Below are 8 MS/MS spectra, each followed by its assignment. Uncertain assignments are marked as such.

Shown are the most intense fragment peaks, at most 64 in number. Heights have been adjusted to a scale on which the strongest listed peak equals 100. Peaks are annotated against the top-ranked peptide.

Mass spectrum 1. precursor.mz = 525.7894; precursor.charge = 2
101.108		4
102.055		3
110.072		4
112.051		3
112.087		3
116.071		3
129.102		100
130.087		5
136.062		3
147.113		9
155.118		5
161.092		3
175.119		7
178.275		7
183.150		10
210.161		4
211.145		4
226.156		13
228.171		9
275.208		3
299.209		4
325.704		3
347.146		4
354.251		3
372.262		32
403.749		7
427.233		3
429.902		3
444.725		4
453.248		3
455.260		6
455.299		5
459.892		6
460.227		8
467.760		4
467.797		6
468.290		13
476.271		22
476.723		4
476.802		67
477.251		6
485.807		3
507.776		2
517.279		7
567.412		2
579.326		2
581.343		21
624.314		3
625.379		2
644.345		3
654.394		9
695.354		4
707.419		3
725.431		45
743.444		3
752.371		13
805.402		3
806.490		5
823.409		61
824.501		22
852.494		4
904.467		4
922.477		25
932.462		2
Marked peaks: 147.113 y1, 275.208 y2, 372.262 y3, 624.314 y5, 695.354 y6, 752.371 y7, 823.409 y8, 922.477 y9, 228.171 b2, 299.209 b3, 904.467 b9, 129.102 y1-H2O, 130.087 y1-NH3, 354.251 y3-H2O, 455.299 y4-H3PO4, 654.394 y7-H3PO4, 725.431 y8-H3PO4, 805.402 y8-H2O, 824.501 y9-H3PO4, 210.161 b2-H2O, 211.145 b2-NH3, 581.343 b7-H3PO4, 806.490 b9-H3PO4, 403.749 b9-H3PO4^2, 101.108 a1, 476.802 prec-H3PO4^2, 517.279 prec-NH3^2, 226.156 int(PK)
Candidate peptides:
1. KVAGAAT[+79.9663]PKK - 99%

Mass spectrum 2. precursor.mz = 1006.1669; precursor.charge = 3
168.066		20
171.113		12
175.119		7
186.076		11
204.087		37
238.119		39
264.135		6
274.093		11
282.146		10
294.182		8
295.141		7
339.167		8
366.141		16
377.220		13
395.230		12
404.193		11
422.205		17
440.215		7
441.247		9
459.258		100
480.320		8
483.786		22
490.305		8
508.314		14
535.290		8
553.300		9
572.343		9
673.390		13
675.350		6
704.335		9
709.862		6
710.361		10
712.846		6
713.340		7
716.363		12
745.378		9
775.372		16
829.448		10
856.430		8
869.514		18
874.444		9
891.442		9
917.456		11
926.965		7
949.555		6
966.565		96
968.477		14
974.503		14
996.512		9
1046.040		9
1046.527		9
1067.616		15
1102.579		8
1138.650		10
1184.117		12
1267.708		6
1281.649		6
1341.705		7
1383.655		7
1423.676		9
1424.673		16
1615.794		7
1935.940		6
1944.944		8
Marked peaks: 459.258 y5, 572.343 y6, 673.390 y7, 869.514 y9, 966.565 y10, 483.786 y10^2, 1067.616 y11, 1138.650 y12, 441.247 y5-H2O, 238.119 b3-H3PO4, 339.167 b4-H3PO4, 440.215 b5-H3PO4, 553.300 b6-H3PO4, 716.363 b7-H3PO4, 829.448 b8-H3PO4, 1281.649 b12-H3PO4, 709.862 b13-H3PO4^2, 745.378 b14-H3PO4^2, 294.182 int(PPV), 395.230 int(TPPV), 508.314 int(PPVTI)
Candidate peptides:
1. S[+79.9663]APTTLYLVHTDHAYQATPPVTIPGSAK - 85%
2. SAPT[+79.9663]TLYLVHTDHAYQATPPVTIPGSAK - 5%
3. SAPTT[+79.9663]LYLVHTDHAYQATPPVTIPGSAK - 5%

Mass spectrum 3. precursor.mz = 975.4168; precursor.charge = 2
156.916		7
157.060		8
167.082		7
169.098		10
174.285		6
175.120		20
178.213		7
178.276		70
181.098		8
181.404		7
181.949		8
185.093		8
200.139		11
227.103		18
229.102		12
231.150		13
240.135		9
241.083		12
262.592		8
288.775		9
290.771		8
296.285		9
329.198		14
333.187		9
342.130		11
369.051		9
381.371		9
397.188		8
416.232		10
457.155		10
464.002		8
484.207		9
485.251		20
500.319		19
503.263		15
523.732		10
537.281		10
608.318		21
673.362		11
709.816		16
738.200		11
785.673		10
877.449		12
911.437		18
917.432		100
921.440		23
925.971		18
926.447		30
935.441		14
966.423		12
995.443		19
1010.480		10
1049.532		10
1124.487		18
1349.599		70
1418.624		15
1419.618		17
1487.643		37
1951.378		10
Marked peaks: 175.120 y1, 333.187 y3, 537.281 y5, 608.318 y6, 995.443 y9, 1124.487 y10, 1349.599 y12, 200.139 b2, 1418.624 y13-H3PO4, 709.816 y13-H3PO4^2, 329.198 b3-H2O, 416.232 b4-H2O, 503.263 b5-H3PO4, 966.423 prec-H2O^2, 484.207 int(PQEE), 1419.618 y13-H3PO4 iso1
Candidate peptides:
1. KAFSS[+79.9663]PQEEEEAGFTGR - 95%

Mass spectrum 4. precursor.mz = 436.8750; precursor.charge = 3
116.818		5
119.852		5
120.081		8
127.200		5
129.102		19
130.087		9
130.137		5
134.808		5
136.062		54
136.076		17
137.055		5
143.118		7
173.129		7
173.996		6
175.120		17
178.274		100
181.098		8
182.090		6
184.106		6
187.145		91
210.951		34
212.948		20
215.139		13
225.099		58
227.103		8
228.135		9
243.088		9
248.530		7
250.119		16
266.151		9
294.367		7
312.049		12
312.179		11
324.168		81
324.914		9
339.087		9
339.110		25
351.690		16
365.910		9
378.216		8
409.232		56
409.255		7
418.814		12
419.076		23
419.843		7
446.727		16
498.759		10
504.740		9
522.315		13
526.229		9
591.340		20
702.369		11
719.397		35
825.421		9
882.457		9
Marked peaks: 175.120 y1, 312.179 y2, 409.232 y3, 522.315 y4, 215.139 b2, 591.340 y5-H3PO4, 719.397 y6-H3PO4, 882.457 y7-H3PO4, 498.759 y8-H3PO4^2, 187.145 a2, 136.076 imm(Y)
Candidate peptides:
1. TLNYQS[+79.9663]LPHR - 99%

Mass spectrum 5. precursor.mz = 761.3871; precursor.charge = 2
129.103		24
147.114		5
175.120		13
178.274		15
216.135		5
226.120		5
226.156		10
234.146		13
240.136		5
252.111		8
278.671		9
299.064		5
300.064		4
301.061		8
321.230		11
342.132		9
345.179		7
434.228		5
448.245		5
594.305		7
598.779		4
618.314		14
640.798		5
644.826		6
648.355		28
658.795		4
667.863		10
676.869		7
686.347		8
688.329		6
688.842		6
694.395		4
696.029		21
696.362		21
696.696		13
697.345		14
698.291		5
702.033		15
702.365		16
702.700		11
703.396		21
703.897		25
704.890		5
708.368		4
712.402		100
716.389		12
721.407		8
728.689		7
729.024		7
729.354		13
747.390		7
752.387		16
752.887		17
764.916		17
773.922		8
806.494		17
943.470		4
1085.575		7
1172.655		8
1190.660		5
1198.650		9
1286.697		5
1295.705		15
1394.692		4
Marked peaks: 147.114 y1, 234.146 y2, 434.228 y4, 618.314 y6, 697.345 y12^2, 226.156 b2, 644.826 b11^2, 129.103 y1-H2O, 216.135 y2-H2O, 345.179 y3-H2O, 1085.575 y10-H3PO4, 1198.650 y11-H3PO4, 1295.705 y12-H3PO4, 648.355 y12-H3PO4^2, 321.230 b3-H2O, 806.494 b7-H3PO4, 1190.660 b11-H3PO4, 712.402 prec-H3PO4^2, 752.387 prec-H2O^2, 752.887 prec-H2O^2 iso1
Candidate peptides:
1. KPLEIRS[+79.9663]PSAESK - 98%

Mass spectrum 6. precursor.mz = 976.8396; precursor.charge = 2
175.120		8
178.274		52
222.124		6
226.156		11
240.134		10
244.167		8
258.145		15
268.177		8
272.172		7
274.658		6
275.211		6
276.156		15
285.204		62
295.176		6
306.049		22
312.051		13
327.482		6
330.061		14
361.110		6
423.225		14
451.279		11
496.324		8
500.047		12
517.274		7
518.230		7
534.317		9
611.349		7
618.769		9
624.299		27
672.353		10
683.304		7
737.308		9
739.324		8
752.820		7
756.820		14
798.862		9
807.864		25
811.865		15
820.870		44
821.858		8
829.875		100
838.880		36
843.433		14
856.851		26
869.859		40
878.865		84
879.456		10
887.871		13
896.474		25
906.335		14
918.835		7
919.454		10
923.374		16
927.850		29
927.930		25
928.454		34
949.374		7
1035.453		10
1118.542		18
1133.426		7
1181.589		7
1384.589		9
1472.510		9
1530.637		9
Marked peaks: 276.156 y2, 423.225 y3, 624.299 y5, 739.324 y6, 285.204 b2, 258.145 y2-H2O, 923.374 y8-H3PO4, 268.177 b2-NH3, 451.279 b4-H3PO4, 949.374 b8-H3PO4, 927.850 prec-H3PO4^2
Candidate peptides:
1. RKPS[+79.9663]TS[+79.9663]DDS[+79.9663]DSNFEK - 50%
2. RKPS[+79.9663]T[+79.9663]SDDS[+79.9663]DSNFEK - 30%
3. RKPST[+79.9663]S[+79.9663]DDS[+79.9663]DSNFEK - 15%

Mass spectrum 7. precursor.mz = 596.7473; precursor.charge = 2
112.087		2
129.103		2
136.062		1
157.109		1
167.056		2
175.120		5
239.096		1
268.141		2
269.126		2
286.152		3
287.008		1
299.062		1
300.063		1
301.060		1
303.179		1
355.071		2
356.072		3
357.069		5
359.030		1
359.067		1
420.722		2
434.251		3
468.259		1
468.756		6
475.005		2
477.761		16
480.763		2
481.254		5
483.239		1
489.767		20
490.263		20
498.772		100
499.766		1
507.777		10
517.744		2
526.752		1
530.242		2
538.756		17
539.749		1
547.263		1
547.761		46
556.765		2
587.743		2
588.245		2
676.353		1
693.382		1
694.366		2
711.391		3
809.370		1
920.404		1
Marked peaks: nothing assigned
Candidate peptides: unknown

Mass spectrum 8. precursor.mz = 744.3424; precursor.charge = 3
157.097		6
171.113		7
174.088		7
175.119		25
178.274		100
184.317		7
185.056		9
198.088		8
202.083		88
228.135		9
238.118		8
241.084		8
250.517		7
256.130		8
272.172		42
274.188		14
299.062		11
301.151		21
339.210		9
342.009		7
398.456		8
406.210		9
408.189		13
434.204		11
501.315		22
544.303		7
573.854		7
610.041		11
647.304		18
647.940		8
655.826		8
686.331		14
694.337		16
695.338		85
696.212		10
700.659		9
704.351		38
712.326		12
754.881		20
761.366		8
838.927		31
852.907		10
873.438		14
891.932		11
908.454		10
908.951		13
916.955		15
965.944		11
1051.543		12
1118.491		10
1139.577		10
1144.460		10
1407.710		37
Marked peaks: nothing assigned
Candidate peptides: not identified

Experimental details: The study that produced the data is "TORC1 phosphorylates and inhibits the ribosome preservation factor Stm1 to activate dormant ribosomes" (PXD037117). The study's record names Saccharomyces cerevisiae and Homo sapiens. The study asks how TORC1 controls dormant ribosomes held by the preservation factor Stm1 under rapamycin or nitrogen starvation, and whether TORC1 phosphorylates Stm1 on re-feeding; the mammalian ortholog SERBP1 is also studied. Run on Orbitrap Fusion Lumos.